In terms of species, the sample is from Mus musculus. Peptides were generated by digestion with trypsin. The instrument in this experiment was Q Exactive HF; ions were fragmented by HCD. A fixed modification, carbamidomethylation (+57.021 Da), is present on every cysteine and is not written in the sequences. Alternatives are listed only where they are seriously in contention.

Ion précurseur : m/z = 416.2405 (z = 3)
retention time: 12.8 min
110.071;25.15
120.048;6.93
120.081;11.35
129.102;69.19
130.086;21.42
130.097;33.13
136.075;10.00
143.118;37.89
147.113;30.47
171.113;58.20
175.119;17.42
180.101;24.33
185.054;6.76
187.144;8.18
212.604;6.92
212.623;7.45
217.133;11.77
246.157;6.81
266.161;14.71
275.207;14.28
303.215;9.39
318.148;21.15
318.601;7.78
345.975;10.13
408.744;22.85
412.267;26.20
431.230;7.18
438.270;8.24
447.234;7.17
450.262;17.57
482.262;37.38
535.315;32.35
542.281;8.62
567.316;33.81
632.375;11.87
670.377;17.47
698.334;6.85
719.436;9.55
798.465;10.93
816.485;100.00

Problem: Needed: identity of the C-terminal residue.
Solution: K = lysine.

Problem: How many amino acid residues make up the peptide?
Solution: Number of residues: 11.

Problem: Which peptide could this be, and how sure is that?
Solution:
1) IGIM[Oxidation]PGHIHKK - 99%

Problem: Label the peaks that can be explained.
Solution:
ion	m/z
Imm-H	110.071
y1-H2O	129.102
y1-NH3	130.086
a2	143.118
y1	147.113
b2	171.113
internal-HK	266.161
y2	275.207
internal-GIM[Oxidation]	318.148
y7^2+	408.744
y3	412.267
b4	431.230
y8-CH4SO^2+	450.262
y8^2+	482.262
y10-CH4SO^2+	535.315
internal-PGHIH	542.281
y10^2+	567.316
internal-PGHIHK	670.377
y6	719.436
y7	816.485

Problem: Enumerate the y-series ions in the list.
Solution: y1, y2, y3, y6, y7, y8 and y10.